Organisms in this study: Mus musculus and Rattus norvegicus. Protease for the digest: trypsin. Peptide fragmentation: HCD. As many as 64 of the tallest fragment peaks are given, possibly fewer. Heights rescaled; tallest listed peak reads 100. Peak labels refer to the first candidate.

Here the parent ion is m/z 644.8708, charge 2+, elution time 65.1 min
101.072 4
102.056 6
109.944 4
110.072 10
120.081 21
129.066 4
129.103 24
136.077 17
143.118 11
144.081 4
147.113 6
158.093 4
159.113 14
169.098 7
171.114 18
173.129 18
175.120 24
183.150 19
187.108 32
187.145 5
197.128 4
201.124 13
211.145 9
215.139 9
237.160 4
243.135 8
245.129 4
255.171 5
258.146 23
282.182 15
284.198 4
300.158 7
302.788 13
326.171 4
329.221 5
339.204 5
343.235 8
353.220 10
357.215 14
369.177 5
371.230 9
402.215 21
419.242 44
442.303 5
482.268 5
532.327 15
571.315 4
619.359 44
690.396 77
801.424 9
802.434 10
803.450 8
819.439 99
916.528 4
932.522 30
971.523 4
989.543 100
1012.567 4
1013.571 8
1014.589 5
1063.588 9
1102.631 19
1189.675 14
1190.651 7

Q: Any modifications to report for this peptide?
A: None.

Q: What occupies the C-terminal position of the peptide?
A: It is arginine (R).

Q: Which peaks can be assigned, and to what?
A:
m/z 175.120: y1 +R
m/z 419.242: y3 +PF
m/z 532.327: y4 +L
m/z 619.359: y5 +S
m/z 690.396: y6 +A
m/z 819.439: y7 +E
m/z 932.522: y8 +L
m/z 989.543: y9 +G
m/z 1102.631: y10 +L
m/z 187.108: b2 +VS
m/z 357.215: b4 +LG
m/z 158.093: y1-NH3
m/z 402.215: y3-NH3
m/z 801.424: y7-H2O
m/z 169.098: b2-H2O
m/z 282.182: b3-H2O
m/z 339.204: b4-H2O
m/z 159.113: a2
m/z 329.221: a4
m/z 143.118: internal LG-CO
m/z 171.114: internal LG
m/z 173.129: internal SL-CO
m/z 183.150: internal LP-CO
m/z 201.124: internal SL
m/z 211.145: internal LP
m/z 215.139: internal LE-CO
m/z 243.135: internal LE
m/z 245.129: internal PF
m/z 258.146: internal SLG
m/z 284.198: internal LGL
m/z 300.158: internal GLE
m/z 371.230: internal SLGL
m/z 102.056: imm(E)
m/z 120.081: imm(F)

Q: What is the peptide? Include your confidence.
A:
1. VSLGLEASLPFR 99%

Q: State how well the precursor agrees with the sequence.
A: Error in ppm: +6.5 (calculated m/z 644.8666).